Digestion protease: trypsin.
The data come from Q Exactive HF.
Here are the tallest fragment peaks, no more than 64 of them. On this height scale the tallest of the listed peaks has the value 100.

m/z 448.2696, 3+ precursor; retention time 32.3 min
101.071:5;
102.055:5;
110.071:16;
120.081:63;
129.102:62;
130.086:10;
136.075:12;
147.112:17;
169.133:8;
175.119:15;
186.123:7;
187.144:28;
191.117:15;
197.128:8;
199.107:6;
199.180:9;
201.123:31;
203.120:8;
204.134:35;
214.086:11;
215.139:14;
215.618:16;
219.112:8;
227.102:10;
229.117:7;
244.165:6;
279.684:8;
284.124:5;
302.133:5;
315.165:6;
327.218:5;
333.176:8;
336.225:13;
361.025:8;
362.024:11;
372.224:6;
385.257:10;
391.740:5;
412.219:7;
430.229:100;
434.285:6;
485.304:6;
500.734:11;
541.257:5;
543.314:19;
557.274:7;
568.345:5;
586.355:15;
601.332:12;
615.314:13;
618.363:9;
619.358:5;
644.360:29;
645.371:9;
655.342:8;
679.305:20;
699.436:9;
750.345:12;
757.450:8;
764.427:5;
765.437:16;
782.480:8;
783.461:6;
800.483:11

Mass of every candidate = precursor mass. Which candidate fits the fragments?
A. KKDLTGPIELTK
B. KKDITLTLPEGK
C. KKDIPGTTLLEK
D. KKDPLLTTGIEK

B. b and y ions matched: 6 for A, 14 for B, 4 for C and 3 for D.

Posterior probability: 99%
Interpreted peaks: 102.055 (imm E), 129.102 (b2++), 130.086 (y1-NH3), 147.112 (y1), 186.123 (y2-H2O), 187.144 (internal IT-CO), 197.128 (internal IT-H2O), 199.107 (internal PE-CO), 201.123 (internal DI-CO), 204.134 (y2), 215.139 (internal IT), 215.618 (y4++), 227.102 (internal PE), 229.117 (internal DI), 284.124 (internal PEG), 315.165 (y3-H2O), 333.176 (y3), 372.224 (b3), 391.740 (b7-H2O++), 412.219 (y4-H2O), 430.229 (y4), 485.304 (b4), 543.314 (y5), 568.345 (b5-H2O), 586.355 (b5), 644.360 (y6), 699.436 (b6), 757.450 (y7), 782.480 (b7-H2O), 783.461 (b7-NH3), 800.483 (b7)